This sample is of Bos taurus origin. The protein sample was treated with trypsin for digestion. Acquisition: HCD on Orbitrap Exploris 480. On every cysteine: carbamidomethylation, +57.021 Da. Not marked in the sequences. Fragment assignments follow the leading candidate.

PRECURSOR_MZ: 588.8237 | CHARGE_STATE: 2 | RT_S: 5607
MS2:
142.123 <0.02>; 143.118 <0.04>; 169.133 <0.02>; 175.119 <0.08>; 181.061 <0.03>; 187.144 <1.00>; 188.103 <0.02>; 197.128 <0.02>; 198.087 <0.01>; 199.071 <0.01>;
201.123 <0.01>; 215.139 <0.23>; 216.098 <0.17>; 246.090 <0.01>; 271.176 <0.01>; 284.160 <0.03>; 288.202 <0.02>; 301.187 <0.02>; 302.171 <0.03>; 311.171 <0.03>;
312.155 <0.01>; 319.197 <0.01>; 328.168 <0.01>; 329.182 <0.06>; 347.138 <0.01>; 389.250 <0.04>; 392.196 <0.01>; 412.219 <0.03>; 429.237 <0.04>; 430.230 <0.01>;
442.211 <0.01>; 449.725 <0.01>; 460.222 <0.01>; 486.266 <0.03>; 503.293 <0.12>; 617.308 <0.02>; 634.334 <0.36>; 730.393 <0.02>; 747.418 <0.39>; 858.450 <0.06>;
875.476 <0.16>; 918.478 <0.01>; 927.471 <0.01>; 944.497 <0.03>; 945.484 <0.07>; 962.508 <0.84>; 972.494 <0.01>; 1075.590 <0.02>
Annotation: y1 +R = 175.119, y2 +L = 288.202, y3 +T = 389.250, y4 +N = 503.293, y5 +M = 634.334, y6 +L = 747.418, y7 +Q = 875.476, y8 +S = 962.508, y9 +L = 1075.590, b2 +TL = 215.139, b3 +S = 302.171, b4 +Q = 430.230, y2-NH3 = 271.176, y4-NH3 = 486.266, y5-NH3 = 617.308, y6-NH3 = 730.393, y7-NH3 = 858.450, y7-H2O^2 = 429.237, y8-H2O = 944.497, y8-NH3 = 945.484, b2-H2O = 197.128, b3-H2O = 284.160, b4-H2O = 412.219, a2 = 187.144, int SQ-CO = 188.103, int SQ-H2O = 198.087, int LS = 201.123, int SQ = 216.098, int MN = 246.090, int LSQ-H2O = 311.171, int LSQ = 329.182, int MNT = 347.138, int SQLM = 460.222
Best match: TLSQLMNTLR
Confidence in the match: firm
From protein: Retinal-specific phospholipid-transporting ATPase ABCA4 (ABCA4, F1MWM0) | Residues: 131-140